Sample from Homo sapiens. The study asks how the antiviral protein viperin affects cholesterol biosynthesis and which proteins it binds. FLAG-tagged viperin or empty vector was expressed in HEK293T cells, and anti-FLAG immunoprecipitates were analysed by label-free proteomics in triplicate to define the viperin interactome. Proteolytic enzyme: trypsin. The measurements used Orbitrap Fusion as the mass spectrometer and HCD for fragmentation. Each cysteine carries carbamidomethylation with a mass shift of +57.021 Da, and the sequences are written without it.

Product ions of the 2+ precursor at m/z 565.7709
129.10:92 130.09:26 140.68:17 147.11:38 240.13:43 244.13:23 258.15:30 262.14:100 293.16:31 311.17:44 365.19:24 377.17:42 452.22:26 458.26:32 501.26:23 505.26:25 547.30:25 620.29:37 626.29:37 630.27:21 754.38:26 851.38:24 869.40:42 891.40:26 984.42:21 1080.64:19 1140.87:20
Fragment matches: y1 = 147.11 | y2 = 262.14 | y3 = 377.17 | b7 = 754.38 | b8 = 869.40 | b9 = 984.42 | y1-H2O = 129.10 | y1-NH3 = 130.09 | y2-H2O = 244.13 | b8-H2O = 851.38
Suggested sequence: KLNDADPDDK [85%]
Elemental formula: C46H75N13O20
Calculated monoisotopic mass: 1129.5251 Da
Error: +1.9 ppm
Intensity explained: 48%
Bonds covered: 3 of 9
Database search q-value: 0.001
Protein's organism: Homo sapiens
Measured neutral mass: 1129.527 Da
Residues the ladder does not order: K1-P7